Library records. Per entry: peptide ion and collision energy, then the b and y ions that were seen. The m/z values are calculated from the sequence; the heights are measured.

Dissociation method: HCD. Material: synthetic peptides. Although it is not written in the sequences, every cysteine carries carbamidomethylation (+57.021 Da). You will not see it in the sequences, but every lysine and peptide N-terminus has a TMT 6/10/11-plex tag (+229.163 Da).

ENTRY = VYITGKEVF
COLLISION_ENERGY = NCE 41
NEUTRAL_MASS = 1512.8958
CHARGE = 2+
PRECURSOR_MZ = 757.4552
ProductMz,Intensity,Annotation
329.239,97,b1
492.302,100,b2
560.860,13,b6(2+)
605.386,48,b3
625.381,37,b7(2+)
674.916,7,b8(2+)
706.434,27,b4
751.455,12,y4
763.455,16,b5
808.477,33,y5
909.524,47,y6
1022.608,19,y7
1185.672,34,y8

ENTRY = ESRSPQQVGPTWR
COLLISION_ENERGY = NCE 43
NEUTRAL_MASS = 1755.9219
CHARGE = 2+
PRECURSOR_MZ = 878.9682
ProductMz,Intensity,Annotation
175.119,100,y1
359.213,52,b1
361.198,23,y2
446.245,17,b2
457.748,13,b6(2+)
521.778,32,b7(2+)
559.299,12,y4
571.312,10,b8(2+)
599.823,18,b9(2+)
602.346,21,b3
616.320,26,y5
648.349,9,b10(2+)
699.865,24,y12(2+)
715.389,12,y6
843.447,9,y7
914.489,11,b6
1068.558,27,y9
1155.591,18,y10
1198.638,10,b9

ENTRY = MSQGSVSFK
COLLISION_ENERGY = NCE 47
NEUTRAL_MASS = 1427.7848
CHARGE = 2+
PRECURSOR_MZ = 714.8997
ProductMz,Intensity,Annotation
361.211,100,b1
376.276,76,y1
448.243,53,b2
523.344,28,y2
576.301,27,b3
610.376,36,y3
633.323,32,b4
709.445,7,y4
720.355,43,b5
796.477,4,y5
819.423,9,b6
853.498,6,y6
906.455,6,b7
1068.589,3,y8

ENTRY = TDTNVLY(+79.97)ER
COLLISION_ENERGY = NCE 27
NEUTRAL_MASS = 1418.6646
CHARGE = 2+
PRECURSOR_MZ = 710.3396
ProductMz,Intensity,Annotation
175.119,70,y1
304.162,9,y2
331.218,23,b1
446.245,100,b2
547.191,14,y3
547.292,13,b3
660.275,14,y4
759.344,7,y5
760.404,29,b5
974.434,41,y7
1089.461,7,y8
1116.518,6,b7
1245.560,16,b8

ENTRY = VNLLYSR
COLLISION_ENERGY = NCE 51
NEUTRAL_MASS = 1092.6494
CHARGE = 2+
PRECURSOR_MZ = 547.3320
ProductMz,Intensity,Annotation
175.119,39,y1
262.151,9,y2
329.239,29,b1
425.214,6,y3
443.282,100,b2
538.298,4,y4
556.366,36,b3
651.382,2,y5
669.450,6,b4
765.425,3,y6